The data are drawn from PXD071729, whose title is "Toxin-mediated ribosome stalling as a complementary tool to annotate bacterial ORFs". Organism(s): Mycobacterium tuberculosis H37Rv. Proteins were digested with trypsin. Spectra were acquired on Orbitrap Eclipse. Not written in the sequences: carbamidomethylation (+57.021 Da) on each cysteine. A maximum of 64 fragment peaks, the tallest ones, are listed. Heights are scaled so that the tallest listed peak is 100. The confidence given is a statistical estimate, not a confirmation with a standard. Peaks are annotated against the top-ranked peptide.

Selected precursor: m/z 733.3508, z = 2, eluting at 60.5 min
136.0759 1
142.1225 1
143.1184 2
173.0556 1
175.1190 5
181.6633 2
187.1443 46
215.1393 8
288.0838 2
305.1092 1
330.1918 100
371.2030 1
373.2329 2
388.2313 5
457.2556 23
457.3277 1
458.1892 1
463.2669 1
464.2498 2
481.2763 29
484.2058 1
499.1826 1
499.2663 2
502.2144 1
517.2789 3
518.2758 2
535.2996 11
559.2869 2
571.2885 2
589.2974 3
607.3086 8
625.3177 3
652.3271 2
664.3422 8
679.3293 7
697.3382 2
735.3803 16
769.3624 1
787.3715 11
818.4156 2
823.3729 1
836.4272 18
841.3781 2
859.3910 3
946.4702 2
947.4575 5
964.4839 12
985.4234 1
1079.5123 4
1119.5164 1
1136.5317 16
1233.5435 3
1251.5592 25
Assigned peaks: 175.1190 y1 | 388.2313 y4 | 535.2996 y5 | 664.3422 y6 | 735.3803 y7 | 836.4272 y8 | 964.4839 y9 | 1079.5123 y10 | 1136.5317 y11 | 1251.5592 y12 | 215.1393 b2 | 502.2144 b5 | 371.2030 y4-NH3 | 518.2758 y5-NH3 | 818.4156 y8-H2O | 946.4702 y9-H2O | 947.4575 y9-NH3 | 1119.5164 y11-NH3 | 1233.5435 y12-H2O | 484.2058 b5-H2O | 187.1443 a2 | 173.0556 internal-DG | 288.0838 internal-DGD
Sequence: TLDGDQTAEFGGVR
Posterior probability: 99%
Calculated mass: 1464.6845 Da | Mass error: +1.7 ppm | Matched intensity: 47% | Bond coverage: 10 of 13 | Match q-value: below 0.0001 | Source protein: Protein Rv2204c (Rv2204c, P9WMN5) | Protein positions: 60-73 | Neutral mass: 1464.687 Da